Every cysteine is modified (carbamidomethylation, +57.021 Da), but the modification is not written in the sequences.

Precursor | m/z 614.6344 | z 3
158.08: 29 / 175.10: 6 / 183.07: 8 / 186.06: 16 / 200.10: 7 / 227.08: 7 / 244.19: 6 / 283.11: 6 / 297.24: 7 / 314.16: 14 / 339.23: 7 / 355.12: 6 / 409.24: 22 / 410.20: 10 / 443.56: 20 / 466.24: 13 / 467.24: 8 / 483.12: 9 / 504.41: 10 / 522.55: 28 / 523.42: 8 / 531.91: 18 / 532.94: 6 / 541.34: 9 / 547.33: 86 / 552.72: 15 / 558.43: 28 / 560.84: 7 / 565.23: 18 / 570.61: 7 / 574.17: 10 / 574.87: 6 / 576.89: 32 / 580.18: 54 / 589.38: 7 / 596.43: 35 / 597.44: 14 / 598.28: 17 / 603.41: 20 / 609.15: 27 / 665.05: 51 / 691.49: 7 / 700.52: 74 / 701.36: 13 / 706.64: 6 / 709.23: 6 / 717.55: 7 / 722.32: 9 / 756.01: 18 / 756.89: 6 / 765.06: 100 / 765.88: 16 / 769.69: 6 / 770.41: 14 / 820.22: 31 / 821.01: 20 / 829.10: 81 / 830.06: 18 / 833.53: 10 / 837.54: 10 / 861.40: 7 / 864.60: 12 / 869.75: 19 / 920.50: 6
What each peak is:
- 158.08: a2 or y1-NH3
- 175.10: y1
- 186.06: b2
- 244.19: y2-H2O
- 297.24: b3-NH3
- 314.16: b3
- 355.12: y9+++
- 409.24: y3
- 483.12: b9++
- 531.91: y9++
- 560.84: b10++
- 576.89: y15+++
- 596.43: y10++
- 665.05: y11++
- 691.49: y12-H2O++
- 700.52: y12++
- 717.55: b13++
- 722.32: y6
- 756.01: y13-H2O++
- 765.06: y13++
- 829.10: y14++
- 861.40: y7-NH3
- 864.60: y15++
Proposed sequence: NAQEAHEAIRPTDFSR - 99%
Calculated mass: 1840.8816 Da
Share of listed intensity explained: 47%
Backbone bonds with an ion: 11 of 15
Protein match: DNA topoisomerase 1 (topA, A0ABU5LTK6)
Position in protein: 335-350

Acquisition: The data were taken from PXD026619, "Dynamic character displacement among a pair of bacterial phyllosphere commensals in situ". Species listed for the study: Rhizobium sp. Leaf68 and Sphingomonas sp. Leaf257. Cell pellets lysed in urea with sonication, reduced, alkylated, trypsin digested, C18 desalted; analysed by nanoUPLC on Orbitrap Fusion Tribrid, 3% ACN/0.1% FA resolubilization. Enzyme used for proteolysis: trypsin. Which instrument and fragmentation? Orbitrap Fusion and HCD. Low-resolution MS/MS; allow 0.5 m/z on fragment masses.